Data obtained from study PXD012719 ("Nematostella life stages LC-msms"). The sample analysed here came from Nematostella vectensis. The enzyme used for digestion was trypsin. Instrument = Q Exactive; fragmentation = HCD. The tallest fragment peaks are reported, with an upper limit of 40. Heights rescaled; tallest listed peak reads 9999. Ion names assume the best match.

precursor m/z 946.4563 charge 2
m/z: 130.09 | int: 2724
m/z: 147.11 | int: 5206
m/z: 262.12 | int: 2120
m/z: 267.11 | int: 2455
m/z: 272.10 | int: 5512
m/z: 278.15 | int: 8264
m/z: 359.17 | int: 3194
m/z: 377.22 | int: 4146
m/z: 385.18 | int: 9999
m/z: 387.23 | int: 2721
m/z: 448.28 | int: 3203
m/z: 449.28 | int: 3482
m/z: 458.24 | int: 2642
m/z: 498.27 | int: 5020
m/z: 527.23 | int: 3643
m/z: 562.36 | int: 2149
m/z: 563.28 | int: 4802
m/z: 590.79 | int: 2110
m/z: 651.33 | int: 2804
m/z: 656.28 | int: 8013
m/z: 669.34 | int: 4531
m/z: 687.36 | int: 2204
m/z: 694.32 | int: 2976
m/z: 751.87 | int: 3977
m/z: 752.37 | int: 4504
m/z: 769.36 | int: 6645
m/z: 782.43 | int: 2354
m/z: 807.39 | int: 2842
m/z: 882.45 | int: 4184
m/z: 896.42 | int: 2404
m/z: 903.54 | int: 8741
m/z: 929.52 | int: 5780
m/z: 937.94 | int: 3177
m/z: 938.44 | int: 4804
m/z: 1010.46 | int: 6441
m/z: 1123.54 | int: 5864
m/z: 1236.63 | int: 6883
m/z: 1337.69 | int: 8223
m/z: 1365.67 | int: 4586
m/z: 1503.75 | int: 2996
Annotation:
* 130.09 = y_1-NH3
* 147.11 = y_1
* 262.12 = b_2
* 267.11 = internal HE
* 278.15 = y_2
* 377.22 = y_3
* 527.23 = b_4
* 563.28 = y_5
* 590.79 = b_10-H2O++
* 656.28 = b_5
* 694.32 = y_6
* 751.87 = y_13++
* 752.37 = y_13++ isotope
* 769.36 = b_6
* 807.39 = y_14-NH3++
* 882.45 = b_7
* 896.42 = y_8
* 937.94 = p-NH3++
* 938.44 = p-NH3++ isotope
* 1010.46 = y_9
* 1123.54 = y_10
* 1236.63 = y_11
* 1365.67 = y_12
Candidate sequences:
1. FNQHELLNTTMGEVMK (prob. 99%)
Elemental formula: C81H130N22O26S2; Calculated monoisotopic mass: 1890.8968 Da; Precursor mass error: +0.7 ppm; Backbone bonds with an ion: 12 of 15; Cleavage: one end was not made by the enzyme